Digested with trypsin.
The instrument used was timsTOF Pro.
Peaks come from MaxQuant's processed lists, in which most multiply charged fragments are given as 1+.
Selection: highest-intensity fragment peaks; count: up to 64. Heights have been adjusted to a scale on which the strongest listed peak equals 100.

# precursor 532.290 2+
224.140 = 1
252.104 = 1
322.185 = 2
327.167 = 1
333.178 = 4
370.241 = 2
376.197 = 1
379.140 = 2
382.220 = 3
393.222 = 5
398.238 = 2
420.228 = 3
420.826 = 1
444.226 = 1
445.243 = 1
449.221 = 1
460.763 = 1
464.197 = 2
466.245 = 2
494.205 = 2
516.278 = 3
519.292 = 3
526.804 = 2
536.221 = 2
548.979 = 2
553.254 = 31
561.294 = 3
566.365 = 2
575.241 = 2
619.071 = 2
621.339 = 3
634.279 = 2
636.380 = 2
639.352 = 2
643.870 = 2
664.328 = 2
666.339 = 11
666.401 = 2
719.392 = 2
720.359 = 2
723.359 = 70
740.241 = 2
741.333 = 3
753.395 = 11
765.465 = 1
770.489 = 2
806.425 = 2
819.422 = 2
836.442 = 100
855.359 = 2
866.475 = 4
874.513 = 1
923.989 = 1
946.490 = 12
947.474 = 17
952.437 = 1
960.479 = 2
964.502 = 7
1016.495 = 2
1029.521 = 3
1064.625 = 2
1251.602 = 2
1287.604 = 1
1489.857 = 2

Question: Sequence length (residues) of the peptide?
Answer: Residues: 9.

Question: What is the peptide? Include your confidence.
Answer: VQLGIC[+57.0215]AFR
Probability correct: 99%

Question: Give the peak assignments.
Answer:
322.185,y2
370.241,a4
376.197,y3-NH3
379.140,int(C[+57.0215]AF)
393.222,y3
398.238,b4
444.226,int(LGIC[+57.0215])
553.254,y4
666.339,y5
723.359,y6
819.422,y7-NH3
836.442,y7
947.474,y8-NH3
964.502,y8